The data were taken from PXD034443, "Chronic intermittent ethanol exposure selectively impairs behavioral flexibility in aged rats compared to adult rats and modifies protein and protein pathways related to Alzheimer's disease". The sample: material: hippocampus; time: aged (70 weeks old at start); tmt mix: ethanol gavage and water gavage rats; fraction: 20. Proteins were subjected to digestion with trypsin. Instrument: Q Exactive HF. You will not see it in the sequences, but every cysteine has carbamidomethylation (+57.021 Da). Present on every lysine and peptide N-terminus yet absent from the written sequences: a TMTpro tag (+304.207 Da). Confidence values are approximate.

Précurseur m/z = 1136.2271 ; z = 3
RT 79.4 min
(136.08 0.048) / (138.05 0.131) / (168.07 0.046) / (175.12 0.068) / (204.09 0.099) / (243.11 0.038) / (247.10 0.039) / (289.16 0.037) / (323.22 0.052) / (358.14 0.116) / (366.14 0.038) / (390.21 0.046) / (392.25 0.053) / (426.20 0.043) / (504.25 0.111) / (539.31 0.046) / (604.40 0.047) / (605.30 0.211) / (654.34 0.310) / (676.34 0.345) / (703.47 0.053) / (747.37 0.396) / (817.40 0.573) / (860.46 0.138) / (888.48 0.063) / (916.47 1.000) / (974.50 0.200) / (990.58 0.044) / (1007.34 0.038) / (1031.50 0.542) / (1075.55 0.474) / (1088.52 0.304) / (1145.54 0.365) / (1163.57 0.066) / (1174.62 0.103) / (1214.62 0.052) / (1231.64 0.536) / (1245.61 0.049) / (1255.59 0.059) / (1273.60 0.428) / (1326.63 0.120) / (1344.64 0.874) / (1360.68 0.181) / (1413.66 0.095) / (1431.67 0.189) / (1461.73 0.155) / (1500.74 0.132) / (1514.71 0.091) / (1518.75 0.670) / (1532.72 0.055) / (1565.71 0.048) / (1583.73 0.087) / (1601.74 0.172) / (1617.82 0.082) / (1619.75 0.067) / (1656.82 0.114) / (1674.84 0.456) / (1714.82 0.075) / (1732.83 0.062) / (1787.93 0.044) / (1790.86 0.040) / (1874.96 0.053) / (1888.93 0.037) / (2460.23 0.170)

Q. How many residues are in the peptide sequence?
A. Residues: 31.

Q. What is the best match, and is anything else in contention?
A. SFDYVN(deam)GGQASTSIGVGTEGVTNLAATNTNR, probability 0.99

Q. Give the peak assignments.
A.
175.12	y1
289.16	y2
390.21	y3
504.25	y4
605.30	y5
676.34	y6
747.37	y7
860.46	y8
974.50	y9
1075.55	y10
1174.62	y11
1231.64	y12
1360.68	y13
1461.73	y14
1518.75	y15
1617.82	y16
1674.84	y17
1787.93	y18
1874.96	y19
392.25	b1
539.31	b2
654.34	b3
817.40	b4
916.47	b5
1031.50	b6
1088.52	b7
1145.54	b8
1273.60	b9
1344.64	b10
1431.67	b11
1532.72	b12
1619.75	b13
1732.83	b14
1888.93	b16
1214.62	y12-17
1500.74	y15-18
1656.82	y17-18
1255.59	b9-18
1326.63	b10-18
1413.66	b11-18
1514.71	b12-18
1601.74	b13-18
1714.82	b14-18
888.48	a5
1245.61	a9
243.11	internal-GGQ
358.14	internal-N(deam)GGQ
136.08	immonium Y

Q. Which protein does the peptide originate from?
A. Hyccin PI4KA lipid kinase complex subunit 2 (Hycc2, A0ABK0LQQ4), residues 542 to 572.

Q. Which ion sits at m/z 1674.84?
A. The peak at m/z 1674.84 belongs to y17, i.e. the last 17 residues (GVGTEGVTNLAATNTNR), charge 1+.

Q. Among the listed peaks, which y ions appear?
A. y1, y2, y3, y4, y5, y6, y7, y8, y9, y10, y11, y12, y13, y14, y15, y16, y17, y18 and y19.

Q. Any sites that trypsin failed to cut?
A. No site was missed.